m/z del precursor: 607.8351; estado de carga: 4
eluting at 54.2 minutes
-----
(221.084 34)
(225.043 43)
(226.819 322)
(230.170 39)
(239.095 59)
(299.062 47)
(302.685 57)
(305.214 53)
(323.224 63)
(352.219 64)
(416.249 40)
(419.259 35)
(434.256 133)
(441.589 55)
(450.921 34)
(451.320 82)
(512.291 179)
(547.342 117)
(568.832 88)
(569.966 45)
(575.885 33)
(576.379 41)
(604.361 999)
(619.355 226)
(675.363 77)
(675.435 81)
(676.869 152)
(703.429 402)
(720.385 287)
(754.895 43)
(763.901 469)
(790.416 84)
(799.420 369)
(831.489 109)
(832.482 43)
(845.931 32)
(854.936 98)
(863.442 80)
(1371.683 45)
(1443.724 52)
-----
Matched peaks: 451.320 -> y1 +K(tmtpro), 419.259 -> y4^2 +TER, 512.291 -> y6^2 +GE, 568.832 -> y7^2 +I, 619.355 -> y8^2 +T, 676.869 -> y9^2 +D, 720.385 -> y10^2 +S, 763.901 -> y11^2 +S, 799.420 -> y12^2 +A, 863.442 -> y13^2 +Q, 434.256 -> b1 +(tmtpro)-E, 547.342 -> b2 +L, 604.361 -> b3 +G, 703.429 -> b4 +V, 831.489 -> b5 +Q, 754.895 -> y11-18^2, 790.416 -> y12-18^2, 854.936 -> y13-17^2, 675.435 -> a4, 305.214 -> intact tag
Proposed peptide: (tmtpro)-ELGVQASSDTIGETERK(tmtpro)
Conf.: near certain, 99%
PTMs: a TMTpro tag on the N-terminus and a TMTpro tag on K17
Monoisotopic mass: 2427.3102 Da
Precursor error: +0.4 ppm
Share of listed intensity explained: 77%
Backbone bonds with an ion: 13 of 16
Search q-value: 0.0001
Residues whose order the peaks leave open: G12-E13, T14-R16

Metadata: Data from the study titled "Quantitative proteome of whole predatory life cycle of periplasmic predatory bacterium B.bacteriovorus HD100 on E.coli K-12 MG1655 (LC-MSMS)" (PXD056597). The sample analysed here came from Bdellovibrio bacteriovorus HD100. Conditions of this sample: strain: HD100 and K-12 MG1655; material: cell pellet; genotype: wild type; medium: Ca/HEPES buffer. Proteolysis was carried out with trypsin. These spectra were measured on Orbitrap Fusion Lumos.